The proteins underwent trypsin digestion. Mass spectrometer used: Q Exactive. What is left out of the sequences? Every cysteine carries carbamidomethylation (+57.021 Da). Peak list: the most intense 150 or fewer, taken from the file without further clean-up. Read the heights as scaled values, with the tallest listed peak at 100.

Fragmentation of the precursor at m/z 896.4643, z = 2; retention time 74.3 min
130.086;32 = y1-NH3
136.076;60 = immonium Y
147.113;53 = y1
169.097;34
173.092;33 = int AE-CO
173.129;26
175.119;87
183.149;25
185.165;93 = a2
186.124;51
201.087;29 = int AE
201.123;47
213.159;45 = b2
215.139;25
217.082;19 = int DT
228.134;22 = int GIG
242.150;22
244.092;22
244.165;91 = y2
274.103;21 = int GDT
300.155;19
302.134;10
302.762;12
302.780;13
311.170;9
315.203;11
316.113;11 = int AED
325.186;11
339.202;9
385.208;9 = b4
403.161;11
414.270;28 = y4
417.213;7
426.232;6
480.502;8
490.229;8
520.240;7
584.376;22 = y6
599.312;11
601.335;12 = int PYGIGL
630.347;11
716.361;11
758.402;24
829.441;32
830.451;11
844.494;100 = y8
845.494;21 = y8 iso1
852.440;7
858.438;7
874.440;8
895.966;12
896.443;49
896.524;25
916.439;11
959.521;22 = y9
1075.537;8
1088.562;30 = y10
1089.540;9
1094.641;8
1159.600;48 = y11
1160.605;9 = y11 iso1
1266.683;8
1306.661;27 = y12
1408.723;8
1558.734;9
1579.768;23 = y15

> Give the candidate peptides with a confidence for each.
IVGDTFAEDPYGIGLPK [high]

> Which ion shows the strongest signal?
That's y8 at m/z 844.494, in other words the last 8 residues (PYGIGLPK), charge 1+.

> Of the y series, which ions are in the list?
y1, y2, y4, y6, y8, y9, y10, y11, y12 and y15.

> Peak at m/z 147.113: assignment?
Assignment for m/z 147.113: y1, i.e. the last residue (K), charge 1+.

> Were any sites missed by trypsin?
No missed cleavages.